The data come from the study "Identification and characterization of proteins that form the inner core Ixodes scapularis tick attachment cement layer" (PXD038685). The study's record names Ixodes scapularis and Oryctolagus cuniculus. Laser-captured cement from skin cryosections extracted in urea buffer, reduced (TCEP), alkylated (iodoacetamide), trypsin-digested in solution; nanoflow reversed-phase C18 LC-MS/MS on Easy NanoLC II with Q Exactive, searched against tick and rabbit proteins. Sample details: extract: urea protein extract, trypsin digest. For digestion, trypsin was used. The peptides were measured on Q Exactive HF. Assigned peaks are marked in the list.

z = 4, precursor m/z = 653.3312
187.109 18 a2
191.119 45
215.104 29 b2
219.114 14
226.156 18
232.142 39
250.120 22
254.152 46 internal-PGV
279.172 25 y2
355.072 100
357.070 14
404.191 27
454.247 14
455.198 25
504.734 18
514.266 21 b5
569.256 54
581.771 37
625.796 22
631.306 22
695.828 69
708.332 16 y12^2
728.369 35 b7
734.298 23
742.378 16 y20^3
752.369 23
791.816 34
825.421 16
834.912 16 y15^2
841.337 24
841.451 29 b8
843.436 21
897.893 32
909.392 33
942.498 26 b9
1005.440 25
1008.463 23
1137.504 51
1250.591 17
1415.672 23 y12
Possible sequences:
- VDGNKVDLTPGVPYSHTAHDVELF - high, 90%
Modified residues: none | Formula: C117H176N30O38 | Monoisotopic mass: 2609.2762 Da | Error: +7.5 ppm | Explained intensity: 26% | Species: Ixodes scapularis | Neutral mass: 2609.296 Da | Termini: one end was not made by the enzyme | Order taken from the database: V1-D2, G3-N4, V6-D7, P10-V12, P13-E22, L23-F24